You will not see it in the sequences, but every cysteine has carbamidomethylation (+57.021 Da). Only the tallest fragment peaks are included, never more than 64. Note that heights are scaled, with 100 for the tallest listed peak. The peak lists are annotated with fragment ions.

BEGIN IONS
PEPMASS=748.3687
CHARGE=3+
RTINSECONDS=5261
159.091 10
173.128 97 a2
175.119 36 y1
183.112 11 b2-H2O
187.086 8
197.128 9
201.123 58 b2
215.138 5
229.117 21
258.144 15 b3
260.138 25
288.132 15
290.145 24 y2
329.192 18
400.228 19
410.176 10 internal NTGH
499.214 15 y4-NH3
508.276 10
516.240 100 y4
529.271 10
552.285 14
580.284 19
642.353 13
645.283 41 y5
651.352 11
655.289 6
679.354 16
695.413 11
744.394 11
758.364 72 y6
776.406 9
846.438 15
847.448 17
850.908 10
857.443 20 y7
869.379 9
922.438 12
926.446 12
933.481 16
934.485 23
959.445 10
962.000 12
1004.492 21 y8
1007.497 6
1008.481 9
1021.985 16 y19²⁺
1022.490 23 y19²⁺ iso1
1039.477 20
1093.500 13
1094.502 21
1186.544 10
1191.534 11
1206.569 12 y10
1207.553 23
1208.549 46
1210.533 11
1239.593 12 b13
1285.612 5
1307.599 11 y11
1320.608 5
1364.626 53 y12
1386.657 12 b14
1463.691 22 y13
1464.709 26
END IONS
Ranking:
1. TVGINTGHVGTSDFVLEPEDR (firm)
Mods: none; Molecular formula: C96H151N27O35; Precursor mass error: -1.0 ppm; Explained intensity: 53%; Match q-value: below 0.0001; Neutral mass: 2242.084 Da
Likely co-fragmented peptide: TWNCSGFLEAPGR [z=2] - 288.132 -> b2 | 329.192 -> y3 | 400.228 -> y4 | 529.271 -> y5 | 642.353 -> y6 | 933.481 -> y9 | 1093.500 -> y10 | 1207.553 -> y11

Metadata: Sample source (organism): Mytilus edulis. Protein digestion was performed with trypsin. Analysis was carried out on Q Exactive.